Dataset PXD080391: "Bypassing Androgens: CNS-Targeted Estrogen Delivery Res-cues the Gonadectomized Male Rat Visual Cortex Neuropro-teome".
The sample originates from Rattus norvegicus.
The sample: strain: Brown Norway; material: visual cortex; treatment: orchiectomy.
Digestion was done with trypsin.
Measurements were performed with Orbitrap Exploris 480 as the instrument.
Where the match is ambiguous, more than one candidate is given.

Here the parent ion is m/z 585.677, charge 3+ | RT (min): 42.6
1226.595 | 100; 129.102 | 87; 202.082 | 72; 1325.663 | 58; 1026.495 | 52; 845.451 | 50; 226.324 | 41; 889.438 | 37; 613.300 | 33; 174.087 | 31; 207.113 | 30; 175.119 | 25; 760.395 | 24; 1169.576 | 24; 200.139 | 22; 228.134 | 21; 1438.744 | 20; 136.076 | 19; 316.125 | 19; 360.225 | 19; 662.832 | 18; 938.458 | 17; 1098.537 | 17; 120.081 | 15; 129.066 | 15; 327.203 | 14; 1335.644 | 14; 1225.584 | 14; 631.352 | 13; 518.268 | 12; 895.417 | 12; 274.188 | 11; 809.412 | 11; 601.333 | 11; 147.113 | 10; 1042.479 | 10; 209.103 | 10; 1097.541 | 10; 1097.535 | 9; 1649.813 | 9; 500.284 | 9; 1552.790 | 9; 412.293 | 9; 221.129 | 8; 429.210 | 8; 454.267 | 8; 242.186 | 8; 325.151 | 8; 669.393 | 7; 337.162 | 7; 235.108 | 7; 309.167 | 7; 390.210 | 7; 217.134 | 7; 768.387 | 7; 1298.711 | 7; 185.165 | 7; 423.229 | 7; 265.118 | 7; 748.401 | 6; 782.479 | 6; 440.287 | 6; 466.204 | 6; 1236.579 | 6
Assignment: KLSKPDLKPFTPEVR, very likely, 90%
PTMs: none
Chemical formula: C81H135N21O22
Share of listed intensity explained: 14%
Bond coverage: 10 of 14
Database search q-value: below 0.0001
Observed mass: 1754.009 Da
Residues whose order the peaks leave open: K1-L2, S3-K4, P5-D6, P12-E13
Fragment ions:
| m/z | ion |
|---|---|
| 120.08 | immonium F |
| 175.12 | y1 |
| 242.19 | b2 |
| 274.19 | y2 |
| 423.23 | y7(2+) |
| 440.29 | b4-NH3 |
| 500.28 | y4 |
| 601.33 | y5 |
| 669.39 | b6 |
| 748.40 | y6 |
| 782.48 | b7 |
| 845.45 | y7 |
| 1298.71 | y11 |